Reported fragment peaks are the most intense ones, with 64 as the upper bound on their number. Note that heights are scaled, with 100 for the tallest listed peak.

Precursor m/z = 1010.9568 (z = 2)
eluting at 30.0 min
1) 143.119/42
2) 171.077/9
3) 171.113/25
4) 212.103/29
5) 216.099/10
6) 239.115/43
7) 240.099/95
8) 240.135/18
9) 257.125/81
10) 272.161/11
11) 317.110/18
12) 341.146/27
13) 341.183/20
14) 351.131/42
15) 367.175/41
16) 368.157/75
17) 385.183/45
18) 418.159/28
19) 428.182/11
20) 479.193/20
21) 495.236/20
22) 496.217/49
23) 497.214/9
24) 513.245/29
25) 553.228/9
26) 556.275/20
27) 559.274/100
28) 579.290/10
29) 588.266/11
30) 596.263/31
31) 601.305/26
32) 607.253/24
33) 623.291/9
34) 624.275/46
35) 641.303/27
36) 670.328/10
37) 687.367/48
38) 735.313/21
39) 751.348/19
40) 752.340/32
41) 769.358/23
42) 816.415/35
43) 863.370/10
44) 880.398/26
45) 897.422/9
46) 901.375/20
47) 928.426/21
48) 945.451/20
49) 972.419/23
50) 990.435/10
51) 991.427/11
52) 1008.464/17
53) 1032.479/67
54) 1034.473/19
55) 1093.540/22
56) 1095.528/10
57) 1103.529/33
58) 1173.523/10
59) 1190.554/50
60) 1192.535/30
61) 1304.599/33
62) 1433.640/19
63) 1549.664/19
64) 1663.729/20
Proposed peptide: GITSNDENSASEEKPNESL, probability 0.99
Mods: none
Error: +6.0 ppm
Matched intensity: 35%
Bonds covered: 11 of 18
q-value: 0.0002
Protein's organism: Dictyostelium discoideum
Measured neutral mass: 2019.899 Da
Identified fragments: 143.119 a2, 171.113 b2, 272.161 b3, 317.110 internal-SND, 341.146 internal-PNE, 341.183 b4-H2O, 418.159 internal-TSND, 428.182 internal-PNES, 559.274 y5, 588.266 b6, 687.367 y6, 816.415 y7, 928.426 y8-NH3, 945.451 y8, 1032.479 y9, 1103.529 y10, 1173.523 y11-NH3, 1190.554 y11, 1304.599 y12, 1433.640 y13

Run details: The sample was obtained from Dictyostelium discoideum. The digest was prepared with trypsin. Acquisition details: instrument Q Exactive, fragmentation HCD.